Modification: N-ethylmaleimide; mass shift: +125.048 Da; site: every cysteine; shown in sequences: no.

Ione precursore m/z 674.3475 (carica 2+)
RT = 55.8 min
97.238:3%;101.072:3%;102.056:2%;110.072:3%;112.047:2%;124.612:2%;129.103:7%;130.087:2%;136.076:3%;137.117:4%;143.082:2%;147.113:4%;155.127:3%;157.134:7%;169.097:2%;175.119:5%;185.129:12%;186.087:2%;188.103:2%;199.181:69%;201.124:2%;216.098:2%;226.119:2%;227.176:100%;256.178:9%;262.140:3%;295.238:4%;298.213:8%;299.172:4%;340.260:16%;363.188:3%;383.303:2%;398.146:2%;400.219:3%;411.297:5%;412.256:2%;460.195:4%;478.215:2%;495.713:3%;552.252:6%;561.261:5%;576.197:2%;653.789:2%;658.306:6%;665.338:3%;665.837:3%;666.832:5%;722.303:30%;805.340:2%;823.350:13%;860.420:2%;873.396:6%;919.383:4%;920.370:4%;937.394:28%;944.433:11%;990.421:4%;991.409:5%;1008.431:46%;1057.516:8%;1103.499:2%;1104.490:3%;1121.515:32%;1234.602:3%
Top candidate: ILIANTPM(ox)DTDK
Estimated confidence: 0.99
Lower-ranked matches: none
Mods: oxidation on M8; Molecular formula: C57H98N14O21S; Matched intensity: 88%; Bonds covered: 10 of 11; Source protein: T-complex protein 1 subunit beta (CCT2, Q9W392); Location: 237-248; Precursor neutral mass: 1346.680 Da
Peak annotations:
m/z 227.18: b2
m/z 199.18: a2
m/z 1008.43: y9
m/z 1121.52: y10
m/z 722.30: y6
m/z 937.39: y8
m/z 340.26: b3
m/z 823.35: y7
m/z 185.13: internal IA
m/z 944.43: y9-CH4SO
m/z 1057.52: y10-CH4SO
m/z 298.21: internal LIA
m/z 129.10: y1-H2O
m/z 157.13: internal IA-CO
m/z 658.31: y6-CH4SO
m/z 873.40: y8-CH4SO
m/z 552.25: y10-H2O 2+
m/z 561.26: y10 2+
m/z 411.30: b4
m/z 991.41: y9-NH3
m/z 990.42: y9-H2O
m/z 147.11: y1
m/z 920.37: y8-NH3
m/z 919.38: y8-H2O
m/z 299.17: internal IAN
m/z 665.84: parent-NH3 2+
m/z 1104.49: y10-NH3
m/z 665.34: parent-H2O 2+
m/z 363.19: y3
m/z 400.22: internal IANT
m/z 1234.60: y11
m/z 262.14: y2
m/z 495.71: y9-H2O 2+
m/z 412.26: internal LIAN
m/z 1103.50: y10-H2O
m/z 216.10: internal NT
m/z 576.20: internal PM(ox)DTD
m/z 478.22: y4
m/z 383.30: a4
m/z 186.09: internal AN
m/z 188.10: internal NT-CO
m/z 130.09: y1-NH3
m/z 805.34: y7-H2O

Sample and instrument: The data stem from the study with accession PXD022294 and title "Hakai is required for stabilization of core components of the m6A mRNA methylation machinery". The sample derives from Drosophila melanogaster. Conditions of this sample: strain: S2R+; material: cells; silac mix: Hakai knockdown (heavy) vs lacZ control knockdown (light), forward. Enzyme used for proteolysis: trypsin. The instrument was Q Exactive Plus, and the fragmentation method was HCD.